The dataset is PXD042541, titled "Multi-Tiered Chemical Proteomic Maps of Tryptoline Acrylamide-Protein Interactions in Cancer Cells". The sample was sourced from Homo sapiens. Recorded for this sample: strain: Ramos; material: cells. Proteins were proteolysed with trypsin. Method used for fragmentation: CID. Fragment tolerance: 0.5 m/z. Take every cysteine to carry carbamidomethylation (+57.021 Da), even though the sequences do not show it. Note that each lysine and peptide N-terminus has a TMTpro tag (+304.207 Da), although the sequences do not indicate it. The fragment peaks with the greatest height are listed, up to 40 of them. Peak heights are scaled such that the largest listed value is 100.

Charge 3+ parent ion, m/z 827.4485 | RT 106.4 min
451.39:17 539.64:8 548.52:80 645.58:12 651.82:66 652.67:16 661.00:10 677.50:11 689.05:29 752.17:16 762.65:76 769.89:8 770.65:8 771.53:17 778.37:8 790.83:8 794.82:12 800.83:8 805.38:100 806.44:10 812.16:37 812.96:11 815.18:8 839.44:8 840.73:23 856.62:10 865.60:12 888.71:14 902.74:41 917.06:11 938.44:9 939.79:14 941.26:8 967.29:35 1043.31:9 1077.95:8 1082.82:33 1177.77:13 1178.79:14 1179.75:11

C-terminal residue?
Lysine, symbol K.

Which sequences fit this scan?
* EVM[Oxidation]VLNATESFVYEPK | 0.99

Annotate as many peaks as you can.
451.39 is y1, 548.52 is y2, 645.58 is b9-H2O++, 651.82 is y8++, 677.50 is y3, 689.05 is b10-H2O++, 762.65 is b11-H2O++, 771.53 is b11++, 812.16 is b12-H2O++, 840.73 is y4, 902.74 is b13++, 939.79 is y5, 967.29 is b14++, 1178.79 is b8, 1179.75 is b8 isotope

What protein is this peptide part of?
Gamma-interferon-inducible protein 16 (IFI16, Q16666), residues 579 to 594.

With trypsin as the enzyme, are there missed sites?
No.

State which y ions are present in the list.
y1, y2, y3, y4, y5 and y8.